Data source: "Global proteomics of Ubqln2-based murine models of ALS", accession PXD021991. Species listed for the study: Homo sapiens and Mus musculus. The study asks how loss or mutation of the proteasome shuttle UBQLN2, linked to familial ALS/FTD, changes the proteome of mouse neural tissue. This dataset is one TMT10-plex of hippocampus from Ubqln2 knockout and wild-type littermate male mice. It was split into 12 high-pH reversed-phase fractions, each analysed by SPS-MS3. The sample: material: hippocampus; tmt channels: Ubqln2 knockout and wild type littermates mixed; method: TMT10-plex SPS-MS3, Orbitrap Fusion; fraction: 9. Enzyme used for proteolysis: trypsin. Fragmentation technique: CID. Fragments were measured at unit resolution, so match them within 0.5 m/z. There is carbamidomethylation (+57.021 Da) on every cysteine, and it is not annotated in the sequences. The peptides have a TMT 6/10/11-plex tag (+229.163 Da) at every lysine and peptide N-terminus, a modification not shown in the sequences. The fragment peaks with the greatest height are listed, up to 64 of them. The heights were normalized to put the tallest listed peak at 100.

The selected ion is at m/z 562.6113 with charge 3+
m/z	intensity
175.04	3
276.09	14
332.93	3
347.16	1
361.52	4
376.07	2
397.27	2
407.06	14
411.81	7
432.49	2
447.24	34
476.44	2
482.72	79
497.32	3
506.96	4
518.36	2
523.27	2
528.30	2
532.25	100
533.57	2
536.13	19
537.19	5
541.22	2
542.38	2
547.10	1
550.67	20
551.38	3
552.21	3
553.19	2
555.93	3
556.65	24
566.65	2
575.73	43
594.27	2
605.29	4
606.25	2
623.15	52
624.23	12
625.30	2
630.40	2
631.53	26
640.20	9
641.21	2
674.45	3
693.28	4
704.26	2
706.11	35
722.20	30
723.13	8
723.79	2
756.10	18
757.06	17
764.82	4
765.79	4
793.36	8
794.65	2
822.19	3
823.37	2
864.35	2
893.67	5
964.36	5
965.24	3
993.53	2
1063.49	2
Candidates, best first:
* FCGVEAAVSEMTR | confident
Modified residues: only the fixed ones; Mass error: +0.3 ppm; Backbone bonds with an ion: 9 of 12; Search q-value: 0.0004; Protein: Phosphoserine phosphatase (Psph, Q99LS3); Species: Mus musculus; Order taken from the database: F1-V4
Assignments: {"y1": 175.04, "y2": 276.09, "y6²⁺": 361.52, "y3": 407.06, "b6²⁺": 447.24, "b7²⁺": 482.72, "y9²⁺": 497.32, "b8-H2O²⁺": 523.27, "b8²⁺": 532.25, "y4": 536.13, "precursor-H2O³⁺": 556.65, "b9²⁺ or y11²⁺": 575.73, "y5": 623.15, "y5 isotope": 624.23, "b10²⁺": 640.20, "b4": 693.28, "y6-H2O": 704.26, "b11²⁺": 706.11, "y6": 722.20, "y6 isotope": 723.13, "b12²⁺": 756.10, "y7": 793.36, "b5": 822.19, "b5 isotope": 823.37, "y8": 864.35, "b7": 964.36, "b7 isotope": 965.24, "b8": 1063.49}